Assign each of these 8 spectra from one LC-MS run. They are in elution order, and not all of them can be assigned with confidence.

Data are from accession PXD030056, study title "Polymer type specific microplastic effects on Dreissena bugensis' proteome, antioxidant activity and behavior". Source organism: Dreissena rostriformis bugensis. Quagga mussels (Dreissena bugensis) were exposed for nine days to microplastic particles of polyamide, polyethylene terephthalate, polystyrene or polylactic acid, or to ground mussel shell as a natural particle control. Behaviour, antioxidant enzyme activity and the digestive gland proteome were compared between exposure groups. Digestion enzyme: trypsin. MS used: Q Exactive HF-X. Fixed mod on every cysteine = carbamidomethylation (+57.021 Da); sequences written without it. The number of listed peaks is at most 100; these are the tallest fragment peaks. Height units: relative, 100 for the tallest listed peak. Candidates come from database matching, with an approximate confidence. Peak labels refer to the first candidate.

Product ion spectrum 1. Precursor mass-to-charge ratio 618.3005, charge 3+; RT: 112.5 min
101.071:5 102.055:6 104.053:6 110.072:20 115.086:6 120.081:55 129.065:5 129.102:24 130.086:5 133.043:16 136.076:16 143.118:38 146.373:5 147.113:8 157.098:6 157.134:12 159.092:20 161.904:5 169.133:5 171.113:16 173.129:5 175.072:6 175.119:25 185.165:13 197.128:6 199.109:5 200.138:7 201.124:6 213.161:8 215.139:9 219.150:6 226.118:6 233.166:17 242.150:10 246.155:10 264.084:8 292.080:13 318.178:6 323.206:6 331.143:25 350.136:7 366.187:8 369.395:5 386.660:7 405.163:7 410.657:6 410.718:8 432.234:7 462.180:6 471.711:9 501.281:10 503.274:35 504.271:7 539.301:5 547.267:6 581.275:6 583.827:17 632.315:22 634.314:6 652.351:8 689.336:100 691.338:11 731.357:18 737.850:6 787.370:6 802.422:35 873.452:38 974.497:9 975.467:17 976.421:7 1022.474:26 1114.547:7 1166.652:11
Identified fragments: 102.055 [imm E]; 104.053 [imm M]; 133.043 [imm C(cam)]; 143.118 [a2]; 159.092 [imm W]; 171.113 [b2]; 173.129 [int. LS-CO]; 175.119 [y1]; 201.124 [int. LS]; 242.150 [int. AIG]; 246.155 [y2]; 264.084 [int. CM-CO]; 292.080 [int. CM]; 331.143 [b3]; 405.163 [int. CML]; 432.234 [y3]; 462.180 [b4]; 503.274 [y4]; 632.315 [y5]; 689.336 [y6]; 802.422 [y7]; 873.452 [y8]; 974.497 [y9]
Putative IDs: {"AVCMLSNTTAIGEAWAR at M+2": 0.85, "AVCMLSN[Deamidated]TTAIGEAWAR at M+1": 0.10}
Deamidation and a 13C precursor both add about 1 Da.
Bonds covered: 12 of 16

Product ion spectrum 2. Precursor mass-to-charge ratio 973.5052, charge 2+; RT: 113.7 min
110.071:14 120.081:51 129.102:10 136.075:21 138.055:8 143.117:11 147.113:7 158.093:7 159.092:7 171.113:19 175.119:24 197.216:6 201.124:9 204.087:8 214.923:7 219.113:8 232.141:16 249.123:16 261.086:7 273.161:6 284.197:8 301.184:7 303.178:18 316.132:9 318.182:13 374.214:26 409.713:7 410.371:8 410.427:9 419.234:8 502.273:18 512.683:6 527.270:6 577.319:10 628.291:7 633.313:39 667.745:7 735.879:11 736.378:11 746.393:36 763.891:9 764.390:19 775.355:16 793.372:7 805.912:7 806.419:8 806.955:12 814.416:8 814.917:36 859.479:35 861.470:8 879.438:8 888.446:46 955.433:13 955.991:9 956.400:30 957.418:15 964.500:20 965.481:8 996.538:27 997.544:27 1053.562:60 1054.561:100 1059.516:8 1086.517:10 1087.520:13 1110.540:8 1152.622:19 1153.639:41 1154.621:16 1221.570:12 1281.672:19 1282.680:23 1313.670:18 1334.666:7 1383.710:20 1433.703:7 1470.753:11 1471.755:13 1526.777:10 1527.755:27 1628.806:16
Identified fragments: 110.071 [imm H]; 120.081 [imm F]; 143.117 [a2]; 158.093 [y1-NH3]; 171.113 [b2]; 175.119 [y1]; 219.113 [int. AF]; 232.141 [y2]; 249.123 [int. FT]; 303.178 [y3]; 318.182 [b3]; 374.214 [y4]; 419.234 [b4]; 502.273 [y5]; 633.313 [y6]; 746.393 [y7]; 763.891 [y15^2]; 764.390 [y15^2 M+1]; 775.355 [b8-H2O]; 793.372 [b8]; 814.416 [y16^2]; 814.917 [y16^2 M+1]; 859.479 [y8]; 879.438 [y17-NH3^2]; 996.538 [y9]; 997.544 [y9 M+1]; 1053.562 [y10]; 1054.561 [y10 M+1]; 1086.517 [b11]; 1087.520 [b11 M+1]; 1152.622 [y11]; 1281.672 [y12]; 1282.680 [y12 M+1]; 1526.777 [y15]
Putative IDs: {"VAFTGSTEVGHLIMQAAGR at M+1": 0.99}
Bonds covered: 15 of 18

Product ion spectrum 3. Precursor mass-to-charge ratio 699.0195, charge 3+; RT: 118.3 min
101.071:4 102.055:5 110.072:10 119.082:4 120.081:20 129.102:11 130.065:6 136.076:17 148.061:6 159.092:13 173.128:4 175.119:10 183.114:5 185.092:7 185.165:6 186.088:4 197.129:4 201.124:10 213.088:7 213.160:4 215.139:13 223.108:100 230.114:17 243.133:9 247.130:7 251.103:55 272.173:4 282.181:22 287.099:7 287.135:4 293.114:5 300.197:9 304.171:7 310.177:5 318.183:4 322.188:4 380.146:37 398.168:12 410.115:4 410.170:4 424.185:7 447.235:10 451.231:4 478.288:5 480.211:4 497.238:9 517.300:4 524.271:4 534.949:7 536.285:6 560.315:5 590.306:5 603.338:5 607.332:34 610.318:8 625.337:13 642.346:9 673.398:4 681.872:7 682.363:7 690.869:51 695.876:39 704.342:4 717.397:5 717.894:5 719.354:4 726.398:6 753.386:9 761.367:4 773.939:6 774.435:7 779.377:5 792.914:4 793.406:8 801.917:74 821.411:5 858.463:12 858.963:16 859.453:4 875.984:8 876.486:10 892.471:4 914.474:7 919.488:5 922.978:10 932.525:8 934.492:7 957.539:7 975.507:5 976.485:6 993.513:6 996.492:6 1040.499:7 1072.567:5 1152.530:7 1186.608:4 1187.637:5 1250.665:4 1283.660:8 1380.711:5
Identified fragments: 101.071 [imm Q]; 102.055 [imm E]; 120.081 [imm F]; 136.076 [imm Y]; 175.119 [y1]; 185.092 [int. PD-CO]; 185.165 [int. VI-CO]; 186.088 [int. GQ]; 197.129 [int. IT-H2O]; 213.088 [int. PD]; 213.160 [int. VI]; 215.139 [int. IT]; 223.108 [a2]; 243.133 [int. EL]; 251.103 [b2]; 293.114 [int. YE]; 304.171 [y4^2]; 322.188 [y2]; 380.146 [b3]; 398.168 [int. PDGQ]; 478.288 [y3]; 497.238 [int. PDGQV]; 590.306 [y4-NH3]; 603.338 [y10^2]; 607.332 [y4]; 610.318 [int. PDGQVI]; 695.876 [y12^2]; 704.342 [y5-H2O]; 753.386 [y13^2]; 761.367 [y6-H2O]; 779.377 [y6]; 792.914 [y14-H2O^2]; 793.406 [y14-NH3^2]; 801.917 [y14^2]; 858.463 [y15^2]; 858.963 [y15^2 M+1]; 892.471 [y7]; 914.474 [y16-NH3^2]; 922.978 [y16^2]; 975.507 [y8-H2O]; 976.485 [y8-NH3]; 993.513 [y8]
Putative IDs: {"SYELPDGQVITIGN[Deamidated]ERFR": 0.99}
Bonds covered: 13 of 17

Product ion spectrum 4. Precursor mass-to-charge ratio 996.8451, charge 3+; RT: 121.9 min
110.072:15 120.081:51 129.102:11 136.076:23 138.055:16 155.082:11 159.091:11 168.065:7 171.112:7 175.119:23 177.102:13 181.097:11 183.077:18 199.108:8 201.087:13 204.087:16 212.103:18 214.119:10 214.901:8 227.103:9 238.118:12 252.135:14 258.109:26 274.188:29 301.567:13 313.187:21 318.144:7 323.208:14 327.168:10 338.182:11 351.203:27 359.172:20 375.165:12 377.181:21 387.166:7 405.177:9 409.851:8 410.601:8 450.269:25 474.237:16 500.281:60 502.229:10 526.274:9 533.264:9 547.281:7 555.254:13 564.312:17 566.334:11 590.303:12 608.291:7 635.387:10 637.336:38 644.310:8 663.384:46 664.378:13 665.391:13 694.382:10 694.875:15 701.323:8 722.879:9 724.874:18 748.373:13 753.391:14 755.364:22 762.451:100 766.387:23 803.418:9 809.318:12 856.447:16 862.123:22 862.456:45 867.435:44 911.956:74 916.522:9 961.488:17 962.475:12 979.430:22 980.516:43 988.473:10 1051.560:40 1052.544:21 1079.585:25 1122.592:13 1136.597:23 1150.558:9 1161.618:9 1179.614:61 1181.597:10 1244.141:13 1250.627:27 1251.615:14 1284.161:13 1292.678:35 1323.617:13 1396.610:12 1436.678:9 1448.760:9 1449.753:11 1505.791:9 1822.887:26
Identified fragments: none
Putative IDs: not identified

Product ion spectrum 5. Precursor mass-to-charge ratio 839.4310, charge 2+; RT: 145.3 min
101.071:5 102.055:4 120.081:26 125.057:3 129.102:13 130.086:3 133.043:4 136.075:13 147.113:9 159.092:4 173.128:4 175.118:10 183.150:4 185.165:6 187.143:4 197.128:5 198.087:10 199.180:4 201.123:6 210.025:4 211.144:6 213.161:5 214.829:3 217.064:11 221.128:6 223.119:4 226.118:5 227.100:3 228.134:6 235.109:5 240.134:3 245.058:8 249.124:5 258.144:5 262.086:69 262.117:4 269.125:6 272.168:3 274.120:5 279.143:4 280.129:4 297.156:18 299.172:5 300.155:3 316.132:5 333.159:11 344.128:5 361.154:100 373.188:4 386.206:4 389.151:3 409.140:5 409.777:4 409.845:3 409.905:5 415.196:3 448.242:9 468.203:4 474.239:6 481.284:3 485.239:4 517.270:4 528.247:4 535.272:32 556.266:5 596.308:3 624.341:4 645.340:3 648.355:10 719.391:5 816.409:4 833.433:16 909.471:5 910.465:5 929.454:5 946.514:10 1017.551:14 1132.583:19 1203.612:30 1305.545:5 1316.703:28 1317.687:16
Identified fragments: 102.055 [imm E]; 129.102 [y1-H2O]; 130.086 [y1-NH3]; 147.113 [y1]; 173.128 [int. IS-CO]; 185.165 [int. VL-CO]; 198.087 [b2-CH4SO]; 201.123 [int. IS]; 213.161 [int. VL]; 228.134 [int. LN]; 245.058 [b2-NH3]; 258.144 [y2-H2O]; 262.086 [b2]; 297.156 [b3-CH4SO]; 299.172 [int. ALN]; 300.155 [int. LAD]; 333.159 [a3]; 344.128 [b3-NH3]; 361.154 [b3]; 386.206 [int. NAIS]; 448.242 [y4]; 474.239 [b4]; 528.247 [b5-NH3]; 535.272 [y5]; 596.308 [b6-CH4SO]; 648.355 [y6]; 719.391 [y7]; 816.409 [y8-NH3]; 833.433 [y8]; 946.514 [y9]; 1017.551 [y10]; 1132.583 [y11]; 1203.612 [y12]; 1316.703 [y13]
Putative IDs: {"M[Oxidation]NVLADALNAISTAEK at M+1": 0.99}
Bonds covered: 12 of 15

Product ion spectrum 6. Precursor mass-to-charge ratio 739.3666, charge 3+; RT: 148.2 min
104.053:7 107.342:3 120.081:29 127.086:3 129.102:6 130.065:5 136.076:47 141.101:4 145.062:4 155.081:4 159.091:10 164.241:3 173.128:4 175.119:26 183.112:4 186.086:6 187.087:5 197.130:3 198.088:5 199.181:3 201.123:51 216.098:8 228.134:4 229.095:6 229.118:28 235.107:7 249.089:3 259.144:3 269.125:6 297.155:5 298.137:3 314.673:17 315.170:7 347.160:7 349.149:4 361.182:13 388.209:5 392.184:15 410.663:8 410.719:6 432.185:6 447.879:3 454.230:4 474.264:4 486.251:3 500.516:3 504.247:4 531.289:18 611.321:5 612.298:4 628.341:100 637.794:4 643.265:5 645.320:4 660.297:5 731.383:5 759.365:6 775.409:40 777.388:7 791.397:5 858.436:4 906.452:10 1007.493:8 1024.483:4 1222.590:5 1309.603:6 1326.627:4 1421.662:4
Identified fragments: 104.053 [imm M]; 120.081 [imm F]; 127.086 [int. PG-CO]; 136.076 [imm Y]; 145.062 [int. SG]; 155.081 [int. PG]; 175.119 [y1]; 186.086 [int. AN]; 198.088 [int. NT-H2O]; 201.123 [a2]; 216.098 [int. NT]; 229.118 [b2]; 235.107 [int. YA]; 249.089 [int. TM[Oxidation]]; 314.673 [y6^2]; 349.149 [int. YAN]; 361.182 [y3]; 388.209 [y7^2]; 392.184 [b3]; 454.230 [int. PGIAD]; 474.264 [y4]; 531.289 [y5]; 611.321 [y6-NH3]; 628.341 [y6]; 660.297 [b6-H2O]; 759.365 [b7-H2O]; 775.409 [y7]; 777.388 [b7]; 1421.662 [y14-NH3]
Putative IDs: {"DLYANTVLSGGTTM[Oxidation]FPGIADR at M+1": 0.90}
Bonds covered: 9 of 20

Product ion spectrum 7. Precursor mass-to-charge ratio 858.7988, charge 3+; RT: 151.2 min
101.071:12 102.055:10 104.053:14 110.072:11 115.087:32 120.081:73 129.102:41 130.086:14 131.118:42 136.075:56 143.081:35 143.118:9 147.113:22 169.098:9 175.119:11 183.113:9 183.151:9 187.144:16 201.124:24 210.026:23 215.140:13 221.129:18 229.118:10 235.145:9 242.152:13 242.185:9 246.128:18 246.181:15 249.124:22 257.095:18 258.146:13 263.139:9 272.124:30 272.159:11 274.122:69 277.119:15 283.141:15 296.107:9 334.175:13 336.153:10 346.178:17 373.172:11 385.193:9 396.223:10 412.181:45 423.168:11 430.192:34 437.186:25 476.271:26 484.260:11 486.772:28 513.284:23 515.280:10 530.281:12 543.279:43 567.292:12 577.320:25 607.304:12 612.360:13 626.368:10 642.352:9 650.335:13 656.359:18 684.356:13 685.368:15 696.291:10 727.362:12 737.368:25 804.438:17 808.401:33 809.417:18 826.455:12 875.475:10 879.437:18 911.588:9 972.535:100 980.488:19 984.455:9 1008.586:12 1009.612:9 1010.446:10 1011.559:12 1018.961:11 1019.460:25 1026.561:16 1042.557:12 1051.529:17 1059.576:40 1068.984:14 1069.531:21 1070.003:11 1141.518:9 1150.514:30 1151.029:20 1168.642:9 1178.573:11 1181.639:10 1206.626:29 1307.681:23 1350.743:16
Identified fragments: 102.055 [imm E]; 104.053 [imm M]; 115.087 [a1]; 120.081 [imm F]; 129.102 [y1-H2O]; 130.086 [y1-NH3]; 143.081 [b1]; 147.113 [y1]; 246.181 [y2]; 272.124 [b2]; 272.159 [int. TGI]; 283.141 [int. PAN]; 336.153 [int. TFS]; 373.172 [b3]; 385.193 [int. PGMV]; 396.223 [int. PANI]; 412.181 [b4-H2O]; 430.192 [b4]; 476.271 [y4]; 484.260 [int. PGMVV]; 486.772 [y9^2]; 515.280 [a5]; 530.281 [y10^2]; 543.279 [b5]; 577.320 [y5]; 656.359 [b6]; 804.438 [y7]; 875.475 [y8]; 972.535 [y9]; 1042.557 [y10-NH3]; 1059.576 [y10]; 1168.642 [b11]; 1206.626 [y11]; 1307.681 [y12]; 1350.743 [b13-H2O]
Putative IDs: {"[Carbamyl]-VETGILKPGMVVTFSPANITTEVK": 0.90}
Bonds covered: 17 of 23

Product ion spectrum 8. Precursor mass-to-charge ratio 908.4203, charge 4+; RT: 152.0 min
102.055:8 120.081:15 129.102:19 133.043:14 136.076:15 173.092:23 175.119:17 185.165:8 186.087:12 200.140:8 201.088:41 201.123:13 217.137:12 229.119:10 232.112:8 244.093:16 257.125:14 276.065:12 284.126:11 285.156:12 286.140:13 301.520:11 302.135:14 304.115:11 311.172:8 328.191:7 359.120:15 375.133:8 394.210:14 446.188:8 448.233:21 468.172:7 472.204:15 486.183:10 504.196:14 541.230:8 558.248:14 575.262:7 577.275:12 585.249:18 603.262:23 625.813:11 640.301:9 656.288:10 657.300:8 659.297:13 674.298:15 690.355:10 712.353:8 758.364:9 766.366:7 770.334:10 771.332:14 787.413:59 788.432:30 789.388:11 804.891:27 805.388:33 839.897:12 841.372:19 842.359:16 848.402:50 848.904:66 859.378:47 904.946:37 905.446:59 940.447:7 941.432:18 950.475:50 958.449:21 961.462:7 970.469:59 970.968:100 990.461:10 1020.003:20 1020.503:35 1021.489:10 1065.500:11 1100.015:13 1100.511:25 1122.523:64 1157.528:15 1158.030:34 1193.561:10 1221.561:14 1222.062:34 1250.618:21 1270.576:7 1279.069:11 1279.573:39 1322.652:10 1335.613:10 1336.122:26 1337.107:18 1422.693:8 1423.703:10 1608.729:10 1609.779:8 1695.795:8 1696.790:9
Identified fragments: 102.055 [imm E]; 133.043 [imm C(cam)]; 136.076 [imm Y]; 173.092 [a2]; 175.119 [y1]; 186.087 [int. AN]; 200.140 [int. AK]; 201.088 [b2]; 201.123 [int. LS]; 229.119 [int. LD]; 244.093 [int. DGA]; 257.125 [int. ANA]; 276.065 [int. DC]; 284.126 [b3-H2O]; 285.156 [int. VAN]; 286.140 [int. DVA]; 302.135 [b3]; 304.115 [int. TSD]; 359.120 [int. DGAD]; 375.133 [int. DCV]; 394.210 [y6^2]; 448.233 [y3]; 486.183 [b5-H2O]; 504.196 [b5]; 575.262 [a6]; 577.275 [y4]; 585.249 [b6-H2O]; 603.262 [b6]; 625.813 [y10^2]; 656.288 [b7-H2O]; 674.298 [b7]; 690.355 [y5]; 770.334 [b8-H2O]; 771.332 [b8-H2O M+1]; 787.413 [y6]; 804.891 [y14^2]; 805.388 [y14^2 M+1]; 839.897 [y15-NH3^2]; 841.372 [b9-H2O]; 842.359 [b9-NH3]; 848.402 [y15^2]; 848.904 [y15^2 M+1]; 859.378 [b9]; 904.946 [y16^2]; 905.446 [y16^2 M+1]; 950.475 [y7]; 958.449 [b10]; 961.462 [y17-H2O^2]; 970.469 [y17^2]; 970.968 [y17^2 M+1]; 1020.003 [y18^2]; 1020.503 [y18^2 M+1]; 1065.500 [y8]; 1100.015 [y19^2]; 1100.511 [y19^2 M+1]; 1122.523 [y9]; 1157.528 [y20^2]; 1158.030 [y20^2 M+1]; 1221.561 [y22^2]; 1222.062 [y22^2 M+1]; 1250.618 [y10]; 1279.069 [y23^2]; 1279.573 [y23^2 M+1]; 1335.613 [y24^2]; 1336.122 [y24^2 M+1]; 1422.693 [y12]; 1423.703 [y12 M+1]; 1695.795 [y15]; 1696.790 [y15 M+1]
Putative IDs: {"AETSDVANAVLDGADCVMLSGETAKGDYPLECLR at M+3": 0.99}
Bonds covered: 26 of 33